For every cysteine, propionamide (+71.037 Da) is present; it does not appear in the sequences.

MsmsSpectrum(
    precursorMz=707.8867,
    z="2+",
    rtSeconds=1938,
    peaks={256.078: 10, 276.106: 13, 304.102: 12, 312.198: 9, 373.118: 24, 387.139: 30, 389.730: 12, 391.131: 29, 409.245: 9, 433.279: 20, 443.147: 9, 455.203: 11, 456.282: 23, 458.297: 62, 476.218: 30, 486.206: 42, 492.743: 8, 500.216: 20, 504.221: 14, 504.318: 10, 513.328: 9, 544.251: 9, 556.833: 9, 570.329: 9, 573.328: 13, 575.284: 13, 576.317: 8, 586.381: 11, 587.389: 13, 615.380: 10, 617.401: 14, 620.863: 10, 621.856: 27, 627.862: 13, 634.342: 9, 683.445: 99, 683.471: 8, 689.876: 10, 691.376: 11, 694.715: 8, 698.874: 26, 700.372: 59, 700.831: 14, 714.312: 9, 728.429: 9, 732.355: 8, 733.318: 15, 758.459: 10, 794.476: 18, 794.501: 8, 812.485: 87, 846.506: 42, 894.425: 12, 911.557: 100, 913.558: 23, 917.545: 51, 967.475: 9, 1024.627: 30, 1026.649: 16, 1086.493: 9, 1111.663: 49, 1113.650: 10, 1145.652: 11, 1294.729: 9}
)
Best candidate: CESIVEPKPTLK - 0.99
Formula: C62H107N15O20S; Cleavages seen: 8 of 11; Protein's organism: Homo sapiens; Measured neutral mass: 1413.759 Da; Order not fixed by the main ion series: P9-K12
Interpreted peaks: 458.297 [y4], 586.381 [y5], 683.445 [y6], 812.485 [y7], 911.557 [y8], 456.282 [y8++], 1024.627 [y9], 1111.663 [y10], 620.863 [y11++], 304.102 [b2], 391.131 [b3], 504.221 [b4], 794.476 [y7-H2O], 504.318 [y9-NH3++], 373.118 [b3-H2O], 486.206 [b4-H2O], 714.312 [b6-H2O], 276.106 [a2], 476.218 [a4], 698.874 [p-H2O++]

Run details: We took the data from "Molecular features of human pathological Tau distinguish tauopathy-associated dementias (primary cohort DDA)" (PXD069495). Sample organism: Homo sapiens. The sample: material: cerebral cortex; clinical group: Alzheimer disease; extract: sarkosyl-insoluble fraction. Protease for the digest: trypsin. Instrument: timsTOF Pro.